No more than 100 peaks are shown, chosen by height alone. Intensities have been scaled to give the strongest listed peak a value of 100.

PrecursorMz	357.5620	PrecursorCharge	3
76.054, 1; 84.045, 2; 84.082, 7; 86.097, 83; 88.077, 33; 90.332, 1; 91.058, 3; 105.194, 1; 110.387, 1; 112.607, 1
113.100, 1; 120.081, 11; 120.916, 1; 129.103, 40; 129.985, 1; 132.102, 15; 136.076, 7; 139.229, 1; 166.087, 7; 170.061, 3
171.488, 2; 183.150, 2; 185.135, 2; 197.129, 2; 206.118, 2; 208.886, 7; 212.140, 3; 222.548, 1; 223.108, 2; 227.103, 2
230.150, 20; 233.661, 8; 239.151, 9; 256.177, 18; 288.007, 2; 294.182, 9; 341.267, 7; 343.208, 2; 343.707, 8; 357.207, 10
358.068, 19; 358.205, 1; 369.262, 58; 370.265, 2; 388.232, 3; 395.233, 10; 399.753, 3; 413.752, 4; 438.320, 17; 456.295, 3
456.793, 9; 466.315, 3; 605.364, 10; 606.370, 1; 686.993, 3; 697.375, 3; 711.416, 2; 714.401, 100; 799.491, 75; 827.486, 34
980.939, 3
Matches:
  VRLPPITKF (99%)
Modified residues: none
Molecular formula: C52H87N13O11
Share of listed intensity explained: 37%
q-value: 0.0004
Protein: WD repeat-containing protein 36 (WDR36, Q8NI36)
Taxon: Homo sapiens
Measured neutral mass: 1069.664 Da
Fragment ions: 84.082 imm(K-NH3), 86.097 imm(L/I), 120.081 imm(F), 166.087 y1+, 185.135 b3++, 233.661 b4++, 239.151 b2-NH3+, 256.177 b2+, 294.182 y2+, 341.267 a3+, 369.262 b3+, 370.265 b3+ isotope, 395.233 y3+, 438.320 a4+, 466.315 b4+, 605.364 y5+, 606.370 y5+ isotope

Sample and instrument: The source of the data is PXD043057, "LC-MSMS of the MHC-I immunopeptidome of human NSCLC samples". Species of origin: Homo sapiens. Conditions of this sample: material: lung tumor tissue; clinical group: non-small cell lung carcinoma; extract: MHC class I immunoprecipitation (W6/32), eluted peptides. The experiment did not involve protease digestion of the sample. The data come from orbitrap.